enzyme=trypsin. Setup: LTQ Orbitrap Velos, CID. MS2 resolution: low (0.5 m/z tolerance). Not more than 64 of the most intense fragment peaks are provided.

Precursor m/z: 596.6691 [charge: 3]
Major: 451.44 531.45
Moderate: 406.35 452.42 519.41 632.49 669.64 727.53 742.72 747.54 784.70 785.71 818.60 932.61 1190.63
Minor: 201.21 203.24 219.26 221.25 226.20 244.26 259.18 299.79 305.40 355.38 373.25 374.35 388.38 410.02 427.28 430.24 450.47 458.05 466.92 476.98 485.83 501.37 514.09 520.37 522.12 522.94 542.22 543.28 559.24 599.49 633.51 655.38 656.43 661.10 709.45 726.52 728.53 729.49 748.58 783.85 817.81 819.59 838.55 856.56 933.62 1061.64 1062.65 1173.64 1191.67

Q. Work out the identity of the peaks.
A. y1++ 226.20, y2++ 299.79, b1 406.35, y1 451.44, y1 isotope 452.42, b6++ 466.92, y5++ 485.83, b2-H2O 501.37, b2 519.41, b2 isotope 520.37, b7++ 531.45, b3 632.49, b3 isotope 633.51, b9++ 669.64, y3-H2O 709.45, y3 727.53, y3 isotope 728.53, b4 747.54, b4 isotope 748.58, b5 818.60, b5 isotope 819.59, y4-H2O 838.55, y4 856.56, b6 932.61, b6 isotope 933.62, b7 1061.64, b7 isotope 1062.65, b8-NH3 1173.64, b8 1190.63, b8 isotope 1191.67

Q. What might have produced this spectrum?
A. (itraq8)-TLLDANEEFK(itraq8), probability 99%

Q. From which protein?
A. Vesicle transport protein SEC20 (Bnip1, Q8VHI8, Rattus norvegicus), residues 169 to 178; the same sequence is also encoded elsewhere (other genes: 1).